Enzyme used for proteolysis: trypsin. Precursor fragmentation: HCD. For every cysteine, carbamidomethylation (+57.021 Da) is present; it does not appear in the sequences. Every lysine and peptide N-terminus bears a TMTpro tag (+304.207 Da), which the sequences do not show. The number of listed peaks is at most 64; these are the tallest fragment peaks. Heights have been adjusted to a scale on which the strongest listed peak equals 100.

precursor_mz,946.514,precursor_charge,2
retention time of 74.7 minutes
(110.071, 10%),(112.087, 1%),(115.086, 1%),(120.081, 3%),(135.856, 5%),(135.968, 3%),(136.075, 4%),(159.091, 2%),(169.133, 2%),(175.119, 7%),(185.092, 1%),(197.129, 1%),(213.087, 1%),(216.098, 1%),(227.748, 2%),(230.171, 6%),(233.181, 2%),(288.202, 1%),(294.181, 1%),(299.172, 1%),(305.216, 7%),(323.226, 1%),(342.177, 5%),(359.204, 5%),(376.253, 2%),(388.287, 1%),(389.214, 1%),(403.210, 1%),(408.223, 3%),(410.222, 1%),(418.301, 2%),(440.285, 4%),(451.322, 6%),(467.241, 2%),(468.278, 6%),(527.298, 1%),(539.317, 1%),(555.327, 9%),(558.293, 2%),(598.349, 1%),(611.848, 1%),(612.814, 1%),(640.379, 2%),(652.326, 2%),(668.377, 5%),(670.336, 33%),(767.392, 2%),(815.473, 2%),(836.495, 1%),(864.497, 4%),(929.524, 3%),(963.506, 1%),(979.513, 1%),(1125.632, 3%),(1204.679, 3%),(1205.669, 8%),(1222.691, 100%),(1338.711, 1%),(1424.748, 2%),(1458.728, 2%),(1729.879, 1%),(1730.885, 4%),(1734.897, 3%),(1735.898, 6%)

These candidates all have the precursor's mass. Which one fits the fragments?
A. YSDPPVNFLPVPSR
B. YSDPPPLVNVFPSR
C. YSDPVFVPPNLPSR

Result: A, YSDPPVNFLPVPSR.

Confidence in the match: high
Fragment matches:
mz,ion
175.119,y1
359.204,y3
555.327,y5
815.473,y7
929.524,y8
1125.632,y10
1222.691,y11
611.848,y11^2+
1424.748,y13
468.278,b1
670.336,b3
767.392,b4
963.506,b6
342.177,y3-NH3
1204.679,y11-H2O
1205.669,y11-NH3
652.326,b3-H2O
440.285,a1
169.133,internal-PV-CO
185.092,internal-PS
197.129,internal-PV
213.087,internal-DP
294.181,internal-PPV
408.223,internal-PPVN
668.377,internal-PPVNFL
112.087,immonium R-NH3
120.081,immonium F
136.075,immonium Y
305.216,whole tag